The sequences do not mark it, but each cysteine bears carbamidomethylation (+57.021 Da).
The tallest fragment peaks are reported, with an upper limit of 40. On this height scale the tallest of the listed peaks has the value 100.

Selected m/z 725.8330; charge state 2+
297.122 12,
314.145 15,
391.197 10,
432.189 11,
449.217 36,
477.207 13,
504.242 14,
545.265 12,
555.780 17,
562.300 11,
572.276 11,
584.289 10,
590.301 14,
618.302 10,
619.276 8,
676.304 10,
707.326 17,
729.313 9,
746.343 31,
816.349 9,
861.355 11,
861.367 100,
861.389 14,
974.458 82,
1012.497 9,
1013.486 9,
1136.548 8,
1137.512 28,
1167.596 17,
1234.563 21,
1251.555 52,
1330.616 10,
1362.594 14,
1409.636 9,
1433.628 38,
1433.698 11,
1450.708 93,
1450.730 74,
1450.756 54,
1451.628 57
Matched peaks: y4 = 504.242; y6 = 746.343; y7 = 861.367; y8 = 974.458; y9 = 1137.512; y10 = 1251.555; b3 = 314.145; b4 = 477.207; b5 = 590.301; y6-NH3 = 729.313; y11-NH3 = 1362.594; b3-NH3 = 297.122; b5-H2O = 572.276; b7-NH3 = 816.349; a4 = 449.217; a5 = 562.300; int NYI = 391.197
Assignment: AQNYIDQNQNDK
Confidence: 99%
Close rivals: none
Mods: none | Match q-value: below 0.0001 | Protein: Outer membrane protein assembly factor BamD (bamD, A0A3M7TGE9) | Location: 652-663 | Organism: Chryseobacterium nematophagum

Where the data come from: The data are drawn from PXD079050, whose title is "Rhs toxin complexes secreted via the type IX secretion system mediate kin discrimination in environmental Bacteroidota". Sampled organism(s): Chryseobacterium nematophagum. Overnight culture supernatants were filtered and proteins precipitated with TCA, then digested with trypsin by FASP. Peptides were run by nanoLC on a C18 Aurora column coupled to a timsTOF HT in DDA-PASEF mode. Experimental condition: material: culture supernatant (secreted proteins); time: overnight culture; extract: TCA precipitation. Proteins were subjected to digestion with trypsin. Recorded on timsTOF HT.